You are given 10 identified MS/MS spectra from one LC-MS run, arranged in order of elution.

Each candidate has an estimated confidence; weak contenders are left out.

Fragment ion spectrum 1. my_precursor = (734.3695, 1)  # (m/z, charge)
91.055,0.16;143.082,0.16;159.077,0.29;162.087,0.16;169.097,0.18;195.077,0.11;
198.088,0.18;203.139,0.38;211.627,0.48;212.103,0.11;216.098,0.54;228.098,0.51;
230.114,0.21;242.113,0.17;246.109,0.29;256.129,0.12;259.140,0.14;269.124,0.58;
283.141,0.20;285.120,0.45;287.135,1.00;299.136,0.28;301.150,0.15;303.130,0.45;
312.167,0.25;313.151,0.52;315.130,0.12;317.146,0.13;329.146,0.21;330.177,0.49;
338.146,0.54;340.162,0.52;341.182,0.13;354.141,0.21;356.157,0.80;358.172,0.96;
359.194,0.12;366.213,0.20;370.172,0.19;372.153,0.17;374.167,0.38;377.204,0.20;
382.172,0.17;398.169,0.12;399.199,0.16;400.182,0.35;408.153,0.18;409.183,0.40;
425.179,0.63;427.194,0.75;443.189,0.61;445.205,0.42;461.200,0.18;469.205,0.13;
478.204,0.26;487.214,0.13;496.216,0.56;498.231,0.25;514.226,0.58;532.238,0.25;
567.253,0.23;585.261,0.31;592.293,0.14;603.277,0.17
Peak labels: 203.139 = y2 +AL | 377.204 = y4 +SS | 592.293 = y7 +SGA | 143.082 = b2 +AA | 230.114 = b3 +S | 287.135 = b4 +G | 358.172 = b5 +A | 445.205 = b6 +S | 532.238 = b7 +S | 603.277 = b8 +A | 359.194 = y4-H2O | 269.124 = b4-H2O | 340.162 = b5-H2O | 427.194 = b6-H2O | 514.226 = b7-H2O | 585.261 = b8-H2O | 259.140 = a4 | 330.177 = a5 | 198.088 = int. ASG-H2O | 216.098 = int. ASG | 228.098 = int. ASS-H2O | 246.109 = int. ASS | 303.130 = int. SGAS | 317.146 = int. ASSA
Best match: AASGASSAL
Assignment confidence: 0.99
Bonds covered: 7 of 8
Species: Homo sapiens
Precursor neutral mass: 733.362 Da
Order taken from the database: none

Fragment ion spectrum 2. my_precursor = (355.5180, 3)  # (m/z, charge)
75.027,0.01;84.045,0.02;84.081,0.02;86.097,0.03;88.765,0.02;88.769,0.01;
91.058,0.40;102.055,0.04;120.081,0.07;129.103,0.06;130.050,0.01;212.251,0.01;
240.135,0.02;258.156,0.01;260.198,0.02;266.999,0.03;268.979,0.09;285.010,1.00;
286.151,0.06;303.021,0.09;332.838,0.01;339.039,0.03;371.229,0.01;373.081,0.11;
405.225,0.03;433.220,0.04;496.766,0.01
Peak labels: 260.198 = y2 +KL | 286.151 = b2 +RE | 433.220 = b3 +F | 371.229 = y3-NH3 | 258.156 = a2 | 405.225 = a3 | 84.045 = imm. E-H2O | 84.081 = imm. K-NH3 | 86.097 = imm. L/I | 102.055 = imm. E | 120.081 = imm. F
Best match: REFEDQKL
Assignment confidence: 0.90
Bonds covered: 3 of 7
Species: Homo sapiens
Precursor neutral mass: 1063.532 Da
Order taken from the database: R1-E2, E4-Q6, K7-L8

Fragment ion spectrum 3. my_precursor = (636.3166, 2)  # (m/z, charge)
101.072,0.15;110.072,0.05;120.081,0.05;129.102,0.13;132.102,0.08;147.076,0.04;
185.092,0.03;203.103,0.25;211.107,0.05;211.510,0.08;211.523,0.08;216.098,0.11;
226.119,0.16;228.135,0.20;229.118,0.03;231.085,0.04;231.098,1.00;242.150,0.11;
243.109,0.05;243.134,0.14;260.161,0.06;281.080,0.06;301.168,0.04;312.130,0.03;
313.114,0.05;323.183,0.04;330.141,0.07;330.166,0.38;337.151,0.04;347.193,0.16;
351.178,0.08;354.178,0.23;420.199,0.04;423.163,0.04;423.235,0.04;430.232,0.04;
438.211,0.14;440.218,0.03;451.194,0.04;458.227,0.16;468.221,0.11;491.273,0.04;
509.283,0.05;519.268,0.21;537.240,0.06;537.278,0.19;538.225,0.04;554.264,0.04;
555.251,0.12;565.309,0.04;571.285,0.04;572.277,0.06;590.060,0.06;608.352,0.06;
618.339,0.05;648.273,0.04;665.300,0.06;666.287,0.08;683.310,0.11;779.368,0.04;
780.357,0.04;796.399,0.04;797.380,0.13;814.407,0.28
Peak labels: 132.102 = y1 +L | 260.161 = y2 +Q | 347.193 = y3 +S | 814.407 = y7 | 231.098 = b2 +TE | 330.166 = b3 +V | 458.227 = b4 +Q | 242.150 = y2-H2O | 243.134 = y2-NH3 | 571.285 = y5-H2O | 796.399 = y7-H2O | 797.380 = y7-NH3 | 440.218 = b4-H2O | 203.103 = a2 | 430.232 = a4 | 211.107 = int. EV-H2O | 216.098 = int. SQ | 226.119 = int. QP | 228.135 = int. VQ | 229.118 = int. EV | 243.109 = int. QN | 312.130 = int. QNS-H2O | 330.141 = int. QNS | 354.178 = int. QPQ | 468.221 = int. PQQN | 555.251 = int. PQQNS | 683.310 = int. PQQNSQ | 101.072 = imm. Q
Best match: TEVQPQQNSQL
Assignment confidence: 0.99
Bonds covered: 6 of 10
Species: Homo sapiens
Precursor neutral mass: 1270.619 Da
Order taken from the database: T1-E2, P5-N8

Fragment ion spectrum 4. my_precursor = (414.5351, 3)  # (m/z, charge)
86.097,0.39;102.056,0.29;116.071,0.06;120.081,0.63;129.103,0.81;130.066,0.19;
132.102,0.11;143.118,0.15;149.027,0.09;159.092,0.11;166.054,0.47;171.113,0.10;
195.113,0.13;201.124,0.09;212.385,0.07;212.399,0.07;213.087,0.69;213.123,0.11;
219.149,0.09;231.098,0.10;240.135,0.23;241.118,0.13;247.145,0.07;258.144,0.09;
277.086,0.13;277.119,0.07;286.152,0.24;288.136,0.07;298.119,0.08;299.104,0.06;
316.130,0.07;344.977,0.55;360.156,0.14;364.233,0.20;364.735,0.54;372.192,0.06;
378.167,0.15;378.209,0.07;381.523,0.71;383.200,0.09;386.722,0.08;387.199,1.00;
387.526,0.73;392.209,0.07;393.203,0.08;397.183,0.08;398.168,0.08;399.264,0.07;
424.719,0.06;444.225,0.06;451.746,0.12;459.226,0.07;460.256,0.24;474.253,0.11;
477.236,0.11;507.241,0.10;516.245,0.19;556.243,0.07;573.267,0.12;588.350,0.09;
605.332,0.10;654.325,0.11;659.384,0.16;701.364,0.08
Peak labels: 166.054 = y1 +M[Oxidation] | 258.144 = b2 +KE | 444.225 = b3 +W | 573.267 = b4 +E | 701.364 = b5 +K | 474.253 = b7 2+ +VF | 231.098 = y2-CH4SO | 277.086 = y2-H2O | 378.167 = y3-CH4SO | 477.236 = y4-CH4SO | 605.332 = y5-CH4SO | 240.135 = b2-H2O | 241.118 = b2-NH3 | 556.243 = b4-NH3 | 392.209 = b6-NH3 2+ | 393.203 = p-CH4SO 3+ | 102.056 = imm. E | 120.081 = imm. F | 159.092 = imm. W
Best match: KEWEKVFEM[Oxidation]
Assignment confidence: 0.99
Bonds covered: 6 of 8
Species: Homo sapiens
Precursor neutral mass: 1240.583 Da
Order taken from the database: K1-E2, V6-F7

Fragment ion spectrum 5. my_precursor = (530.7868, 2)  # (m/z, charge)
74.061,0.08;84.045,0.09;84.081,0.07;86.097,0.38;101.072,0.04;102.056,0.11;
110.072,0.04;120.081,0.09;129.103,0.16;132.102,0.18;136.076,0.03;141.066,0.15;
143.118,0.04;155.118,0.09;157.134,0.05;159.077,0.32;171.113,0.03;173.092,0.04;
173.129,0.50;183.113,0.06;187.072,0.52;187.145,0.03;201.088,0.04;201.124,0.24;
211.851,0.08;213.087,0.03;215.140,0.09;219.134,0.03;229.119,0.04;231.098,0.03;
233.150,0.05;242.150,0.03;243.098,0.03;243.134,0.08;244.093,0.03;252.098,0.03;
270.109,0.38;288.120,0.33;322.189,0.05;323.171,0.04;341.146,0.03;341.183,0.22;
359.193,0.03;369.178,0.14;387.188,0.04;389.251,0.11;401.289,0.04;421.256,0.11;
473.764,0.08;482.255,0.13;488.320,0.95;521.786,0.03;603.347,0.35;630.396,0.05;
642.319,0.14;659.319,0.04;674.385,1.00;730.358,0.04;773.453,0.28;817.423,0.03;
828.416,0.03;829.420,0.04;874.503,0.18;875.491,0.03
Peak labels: 132.102 = y1 +L | 233.150 = y2 +T | 389.251 = y3 +R | 488.320 = y4 +V | 603.347 = y5 +D | 674.385 = y6 +A | 773.453 = y7 +V | 874.503 = y8 +T | 187.072 = b2 +GE | 288.120 = b3 +T | 387.188 = b4 +V | 828.416 = b8 | 215.140 = y2-H2O | 270.109 = b3-H2O | 369.178 = b4-H2O | 159.077 = a2 | 359.193 = a4 | 521.786 = p-H2O 2+ | 143.118 = int. VA-CO | 171.113 = int. VA | 173.129 = int. TV-CO | 183.113 = int. TV-H2O | 201.124 = int. TV | 213.087 = int. ET-H2O | 231.098 = int. ET | 74.061 = imm. T | 84.045 = imm. E-H2O | 86.097 = imm. L/I | 102.056 = imm. E
Best match: GETVADVRTL
Assignment confidence: 0.99
Bonds covered: 8 of 9
Species: Homo sapiens
Precursor neutral mass: 1059.559 Da
Order taken from the database: G1-E2

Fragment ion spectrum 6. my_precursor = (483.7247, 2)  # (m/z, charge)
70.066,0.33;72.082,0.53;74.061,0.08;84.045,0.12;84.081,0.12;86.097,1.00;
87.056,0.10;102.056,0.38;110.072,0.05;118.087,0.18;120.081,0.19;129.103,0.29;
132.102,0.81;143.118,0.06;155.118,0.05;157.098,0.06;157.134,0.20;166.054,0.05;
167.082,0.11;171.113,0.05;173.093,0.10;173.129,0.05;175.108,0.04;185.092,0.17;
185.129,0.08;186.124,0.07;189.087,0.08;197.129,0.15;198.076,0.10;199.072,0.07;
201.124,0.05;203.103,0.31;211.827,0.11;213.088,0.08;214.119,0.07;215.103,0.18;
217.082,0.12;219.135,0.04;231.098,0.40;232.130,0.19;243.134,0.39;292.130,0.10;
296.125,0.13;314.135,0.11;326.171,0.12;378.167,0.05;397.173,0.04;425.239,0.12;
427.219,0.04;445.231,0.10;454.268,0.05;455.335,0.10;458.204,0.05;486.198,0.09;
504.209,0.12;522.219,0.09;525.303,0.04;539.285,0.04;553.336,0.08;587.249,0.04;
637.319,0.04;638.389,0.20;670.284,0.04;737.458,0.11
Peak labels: 132.102 = y1 +L | 445.231 = y4 +PSE | 231.098 = b2 +TE | 378.167 = b3 +F | 522.219 = b5 +GS | 243.134 = y2-H2O | 427.219 = y4-H2O | 213.088 = b2-H2O | 504.209 = b5-H2O | 74.061 = a1 | 203.103 = a2 | 157.098 = int. SP-CO | 167.082 = int. SP-H2O | 185.092 = int. SP | 189.087 = int. SE-CO | 199.072 = int. SE-H2O | 217.082 = int. SE | 292.130 = int. FGS | 296.125 = int. PSE-H2O | 314.135 = int. PSE | 70.066 = imm. P | 84.045 = imm. E-H2O | 86.097 = imm. L/I | 102.056 = imm. E | 120.081 = imm. F
Best match: TEFGSPSEL
Assignment confidence: 0.99
Bonds covered: 4 of 8
Species: Homo sapiens
Precursor neutral mass: 965.435 Da
Order taken from the database: T1-E2, G4-S5, P6-E8

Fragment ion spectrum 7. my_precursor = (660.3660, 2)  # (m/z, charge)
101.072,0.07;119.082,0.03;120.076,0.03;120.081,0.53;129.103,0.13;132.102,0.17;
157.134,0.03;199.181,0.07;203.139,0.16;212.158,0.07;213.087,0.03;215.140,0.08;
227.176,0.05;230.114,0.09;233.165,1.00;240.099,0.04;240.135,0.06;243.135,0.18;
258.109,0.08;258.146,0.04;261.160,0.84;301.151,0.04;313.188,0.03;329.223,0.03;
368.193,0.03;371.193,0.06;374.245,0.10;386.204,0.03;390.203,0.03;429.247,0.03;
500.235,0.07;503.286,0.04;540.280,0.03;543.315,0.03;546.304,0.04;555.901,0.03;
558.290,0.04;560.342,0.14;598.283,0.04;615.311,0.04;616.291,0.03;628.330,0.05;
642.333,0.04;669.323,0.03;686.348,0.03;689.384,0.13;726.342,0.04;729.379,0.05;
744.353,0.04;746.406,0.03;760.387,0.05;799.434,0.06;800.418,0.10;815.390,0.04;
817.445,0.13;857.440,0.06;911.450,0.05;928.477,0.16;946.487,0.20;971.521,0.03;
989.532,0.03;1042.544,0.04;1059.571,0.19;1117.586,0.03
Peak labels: 132.102 = y1 +L | 203.139 = y2 +A | 560.342 = y5 +KTQ | 689.384 = y6 +E | 817.445 = y7 +Q | 946.487 = y8 +E | 1059.571 = y9 +L | 261.160 = b2 +FL | 374.245 = b3 +L | 503.286 = b4 +E | 760.387 = b6 +QE | 989.532 = b8 +KT | 1117.586 = b9 +Q | 313.188 = y3-H2O | 543.315 = y5-NH3 | 799.434 = y7-H2O | 800.418 = y7-NH3 | 928.477 = y8-H2O | 1042.544 = y9-NH3 | 971.521 = b8-H2O | 233.165 = a2 | 199.181 = int. LL-CO | 215.140 = int. LE-CO | 227.176 = int. LL | 230.114 = int. TQ | 240.099 = int. EQ-H2O | 240.135 = int. EK-H2O | 243.135 = int. LE | 258.109 = int. EQ | 258.146 = int. EK | 301.151 = int. TQA | 368.193 = int. QEK-H2O | 371.193 = int. LEQ | 386.204 = int. QEK | 429.247 = int. KTQA | 500.235 = int. LEQE | 101.072 = imm. Q | 120.081 = imm. F
Best match: FLLEQEKTQAL
Assignment confidence: 0.99
Bonds covered: 8 of 10
Species: Homo sapiens
Precursor neutral mass: 1318.717 Da
Order taken from the database: F1-L2, K7-T8

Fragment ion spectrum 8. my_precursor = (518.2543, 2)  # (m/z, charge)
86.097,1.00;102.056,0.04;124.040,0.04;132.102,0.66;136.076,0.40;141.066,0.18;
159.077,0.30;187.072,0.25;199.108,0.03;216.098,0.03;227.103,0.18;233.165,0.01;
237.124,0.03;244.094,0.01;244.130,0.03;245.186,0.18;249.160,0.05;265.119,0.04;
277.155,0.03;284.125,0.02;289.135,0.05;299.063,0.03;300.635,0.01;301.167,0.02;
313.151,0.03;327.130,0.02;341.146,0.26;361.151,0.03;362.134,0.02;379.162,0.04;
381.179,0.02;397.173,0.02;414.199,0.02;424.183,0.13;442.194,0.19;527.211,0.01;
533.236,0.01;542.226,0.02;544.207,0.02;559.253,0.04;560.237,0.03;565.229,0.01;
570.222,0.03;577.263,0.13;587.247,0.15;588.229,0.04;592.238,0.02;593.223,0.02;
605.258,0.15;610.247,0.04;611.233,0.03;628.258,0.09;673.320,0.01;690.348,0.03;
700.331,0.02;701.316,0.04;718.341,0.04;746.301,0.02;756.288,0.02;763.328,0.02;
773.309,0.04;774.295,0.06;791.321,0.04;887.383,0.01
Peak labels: 132.102 = y1 +L | 245.186 = y2 +I | 187.072 = b2 +GE | 284.125 = b3 +P | 527.211 = b5 +EN | 628.258 = b6 +T | 791.321 = b7 +Y | 610.247 = b6-H2O | 611.233 = b6-NH3 | 773.309 = b7-H2O | 774.295 = b7-NH3 | 887.383 = b8-NH3 | 159.077 = a2 | 763.328 = a7 | 199.108 = int. EP-CO | 216.098 = int. NT | 227.103 = int. EP | 237.124 = int. TY-CO | 244.094 = int. EN | 249.160 = int. YI-CO | 265.119 = int. TY | 277.155 = int. YI | 341.146 = int. PEN | 361.151 = int. NTY-H2O | 379.162 = int. NTY | 442.194 = int. PENT | 605.258 = int. PENTY | 718.341 = int. PENTYI | 86.097 = imm. L/I | 102.056 = imm. E | 136.076 = imm. Y
Best match: GEPENTYIL
Assignment confidence: 0.99
Bonds covered: 6 of 8
Species: Homo sapiens
Precursor neutral mass: 1034.494 Da
Order taken from the database: G1-E2, E4-N5

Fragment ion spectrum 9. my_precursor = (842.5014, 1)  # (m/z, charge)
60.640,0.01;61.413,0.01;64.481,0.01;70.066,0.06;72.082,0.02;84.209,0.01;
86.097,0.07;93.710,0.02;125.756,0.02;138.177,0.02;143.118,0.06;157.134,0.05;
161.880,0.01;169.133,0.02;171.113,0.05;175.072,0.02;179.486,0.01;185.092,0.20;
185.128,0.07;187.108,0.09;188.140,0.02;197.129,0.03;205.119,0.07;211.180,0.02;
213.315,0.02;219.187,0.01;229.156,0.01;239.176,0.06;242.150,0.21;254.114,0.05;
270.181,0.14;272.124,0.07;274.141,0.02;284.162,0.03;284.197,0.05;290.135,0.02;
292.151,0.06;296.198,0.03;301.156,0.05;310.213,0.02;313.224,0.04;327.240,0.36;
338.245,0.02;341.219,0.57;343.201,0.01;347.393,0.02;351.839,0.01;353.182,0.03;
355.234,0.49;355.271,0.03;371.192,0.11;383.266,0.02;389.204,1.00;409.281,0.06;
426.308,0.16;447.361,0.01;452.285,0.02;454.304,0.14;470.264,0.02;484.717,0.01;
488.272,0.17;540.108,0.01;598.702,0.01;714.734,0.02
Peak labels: 205.119 = y2 +SV | 292.151 = y3 +S | 389.204 = y4 +P | 488.272 = y5 +V | 185.128 = b2 +AI | 242.150 = b3 +G | 355.234 = b4 +I | 454.304 = b5 +V | 187.108 = y2-H2O | 274.141 = y3-H2O | 371.192 = y4-H2O | 470.264 = y5-H2O | 157.134 = a2 | 327.240 = a4 | 426.308 = a5 | 143.118 = int. IG-CO | 169.133 = int. VP-CO | 171.113 = int. IG | 175.072 = int. SS | 185.092 = int. PS | 197.129 = int. VP | 254.114 = int. PSS-H2O | 270.181 = int. GIV | 272.124 = int. PSS | 284.162 = int. VPS | 284.197 = int. IGI | 310.213 = int. IVP | 383.266 = int. IGIV | 70.066 = imm. P | 72.082 = imm. V | 86.097 = imm. L/I
Best match: AIGIVPSSV
Assignment confidence: 0.99
Bonds covered: 6 of 8
Species: Homo sapiens
Precursor neutral mass: 841.494 Da
Order taken from the database: A1-I2, S8-V9

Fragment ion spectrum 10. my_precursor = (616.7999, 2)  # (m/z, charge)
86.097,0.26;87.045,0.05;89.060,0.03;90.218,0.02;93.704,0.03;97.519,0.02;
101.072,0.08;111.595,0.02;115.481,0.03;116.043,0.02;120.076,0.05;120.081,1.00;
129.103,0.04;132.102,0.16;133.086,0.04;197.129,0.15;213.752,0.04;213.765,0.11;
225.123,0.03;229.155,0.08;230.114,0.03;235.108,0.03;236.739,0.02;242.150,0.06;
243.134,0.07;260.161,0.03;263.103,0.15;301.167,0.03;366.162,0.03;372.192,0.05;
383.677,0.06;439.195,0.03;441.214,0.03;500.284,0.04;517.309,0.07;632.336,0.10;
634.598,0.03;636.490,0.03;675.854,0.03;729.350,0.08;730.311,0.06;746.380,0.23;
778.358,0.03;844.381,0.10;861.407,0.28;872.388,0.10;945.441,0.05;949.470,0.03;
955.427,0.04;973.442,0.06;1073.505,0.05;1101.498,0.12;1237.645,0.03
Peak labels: 132.102 = y1 +L | 260.161 = y2 +Q | 517.309 = y4 +RT | 632.336 = y5 +D | 746.380 = y6 +N | 861.407 = y7 +D | 225.123 = b2 +[Gln->pyro-Glu]-QL | 372.192 = b3 +F | 872.388 = b7 | 973.442 = b8 +T | 1101.498 = b9 +Q | 242.150 = y2-H2O | 243.134 = y2-NH3 | 500.284 = y4-NH3 | 729.350 = y6-NH3 | 844.381 = y7-NH3 | 955.427 = b8-H2O | 197.129 = a2 | 945.441 = a8 | 1073.505 = a9 | 230.114 = int. TQ | 235.108 = int. FD-CO | 263.103 = int. FD | 86.097 = imm. L/I | 101.072 = imm. Q | 120.081 = imm. F
Best match: [Gln->pyro-Glu]-QLFDNDRTQL
Assignment confidence: 0.99
Bonds covered: 8 of 9
Species: Homo sapiens
Precursor neutral mass: 1231.585 Da
Order taken from the database: Q1-L2

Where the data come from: The sample originates from Homo sapiens. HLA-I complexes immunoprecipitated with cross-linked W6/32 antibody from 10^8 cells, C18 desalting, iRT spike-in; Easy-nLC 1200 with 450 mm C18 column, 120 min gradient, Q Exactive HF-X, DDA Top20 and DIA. The sample: strain: HAP1; material: cultured cells; extract: HLA class I immunopeptides (W6/32 immunoprecipitation). The samples were not digested with a protease. Which fragmentation method? HCD.